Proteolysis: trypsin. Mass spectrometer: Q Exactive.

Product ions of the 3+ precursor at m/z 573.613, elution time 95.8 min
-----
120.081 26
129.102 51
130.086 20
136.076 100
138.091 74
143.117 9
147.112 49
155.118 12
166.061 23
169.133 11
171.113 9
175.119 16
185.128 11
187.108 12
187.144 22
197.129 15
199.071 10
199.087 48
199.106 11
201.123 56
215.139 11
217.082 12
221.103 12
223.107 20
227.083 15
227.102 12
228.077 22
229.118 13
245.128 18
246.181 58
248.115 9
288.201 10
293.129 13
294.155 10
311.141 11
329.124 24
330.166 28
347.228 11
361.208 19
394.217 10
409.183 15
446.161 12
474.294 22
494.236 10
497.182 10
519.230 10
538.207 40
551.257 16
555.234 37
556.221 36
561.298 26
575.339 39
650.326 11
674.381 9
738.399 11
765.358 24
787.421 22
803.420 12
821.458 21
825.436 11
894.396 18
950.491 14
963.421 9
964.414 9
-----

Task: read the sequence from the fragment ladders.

Converting the precursor at m/z 573.613 (3+) to neutral mass gives 1717.817 Da.

For the y series, read from the C-terminus and start from water plus a proton (19.018):
y1 147.112: +128.094 = K
y2 246.181: +99.069 = V
y3 361.208: +115.027 = D
y4 474.294: +113.086 = L/I
y5 575.339: +101.045 = T
y6 738.399: +163.060 = Y
y7 825.436: +87.037 = S
Subtracting the last y ion from MH+: 893.39 = a gap that this step does not resolve

The b-ion series, read from the N-terminus, with a start of 1.007 (one proton):
b2 229.118: +228.111 = a gap (could be D + L/I, or E + V, or M + P, in either order)
b4 494.236: +265.118 = a gap (could be H + Q, in either order)
b5 551.257: +57.021 = G
b6 650.326: +99.069 = V
b7 765.358: +115.032 = D
b8 894.396: +129.038 = E

That gives {228.111}{265.118}GVDESYTLDVK; these steps do not settle the rest. I and L are not distinguished.

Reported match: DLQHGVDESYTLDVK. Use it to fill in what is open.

228.111 = DL (calculated 228.111)
265.118 = QH (calculated 265.117)
Calculated mass 1717.816 Da; observed 1717.817 Da.

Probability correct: 0.99
Peak identities: imm(Y) 136.076, y2 246.181, a2 201.123, y1-H2O 129.102, y1 147.112, y5 575.339, int TLD 330.166, b7 765.358, y4 474.294, y1-NH3 130.086, y3 361.208, b8 894.396, b5 551.257, int HGVD 409.183, b2 229.118, y7 825.436, y6 738.399, b6 650.326, b4 494.236, int HGV 294.155, b9-H2O 963.421